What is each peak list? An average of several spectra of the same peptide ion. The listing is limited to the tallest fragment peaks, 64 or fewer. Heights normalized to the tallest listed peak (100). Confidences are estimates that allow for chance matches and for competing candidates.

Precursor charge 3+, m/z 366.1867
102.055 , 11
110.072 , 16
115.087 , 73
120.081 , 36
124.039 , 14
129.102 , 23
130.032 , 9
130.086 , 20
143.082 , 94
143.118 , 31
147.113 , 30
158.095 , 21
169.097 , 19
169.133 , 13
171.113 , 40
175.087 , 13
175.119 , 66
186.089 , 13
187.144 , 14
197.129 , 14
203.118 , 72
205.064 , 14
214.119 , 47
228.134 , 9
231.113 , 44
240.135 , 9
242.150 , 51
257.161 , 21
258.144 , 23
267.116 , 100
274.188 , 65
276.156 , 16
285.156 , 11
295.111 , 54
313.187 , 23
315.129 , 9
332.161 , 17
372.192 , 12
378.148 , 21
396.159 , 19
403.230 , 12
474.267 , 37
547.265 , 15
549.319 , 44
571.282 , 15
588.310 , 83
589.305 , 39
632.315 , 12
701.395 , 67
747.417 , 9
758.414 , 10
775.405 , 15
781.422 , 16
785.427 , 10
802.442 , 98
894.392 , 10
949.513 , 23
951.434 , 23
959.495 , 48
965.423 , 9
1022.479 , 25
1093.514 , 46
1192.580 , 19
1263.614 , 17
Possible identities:
1) M[+15.9949]FTINAEVR [0.99]
Formula: C47H77N13O15S; Theoretical neutral mass: 1095.5383 Da; Explained intensity: 45%; Cleavages seen: 8 of 8; Species: Escherichia coli; Stretches of unproven order: none
Fragment ions: [(175.12, "y1"), (274.19, "y2"), (403.23, "y3"), (474.27, "y4"), (588.31, "y5"), (701.40, "y6"), (802.44, "y7"), (949.51, "y8"), (295.11, "b2"), (396.16, "b3"), (158.10, "y1-NH3"), (257.16, "y2-NH3"), (571.28, "y5-NH3"), (231.11, "b2-CH4SO"), (332.16, "b3-CH4SO"), (378.15, "b3-H2O"), (267.12, "a2"), (315.13, "internal-NAE"), (102.06, "imm. E"), (120.08, "imm. F"), (589.31, "y5 isotope")]

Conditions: The biological source of the sample is Escherichia coli. Fragmentation method: HCD.